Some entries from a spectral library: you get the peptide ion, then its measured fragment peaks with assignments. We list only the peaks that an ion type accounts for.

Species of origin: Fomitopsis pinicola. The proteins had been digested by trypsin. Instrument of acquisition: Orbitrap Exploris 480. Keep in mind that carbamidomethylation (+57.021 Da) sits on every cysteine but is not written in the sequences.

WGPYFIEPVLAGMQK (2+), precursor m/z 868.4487
120.081 : 40 F immonium
129.102 : 21 y1-H2O
136.076 : 45 Y immonium
147.114 : 16 y1
155.081 : 22 int(GP)
159.092 : 52 W immonium
233.129 : 43 int(PY-CO)
261.123 : 39 int(PY)
408.191 : 22 int(PYF)
463.234 : 37 y4
534.270 : 16 y5
843.468 : 100 y8
954.507 : 24 y9-H2O
972.523 : 55 y9
1085.601 : 66 y10
1232.669 : 31 y11
Posterior probability: 0.99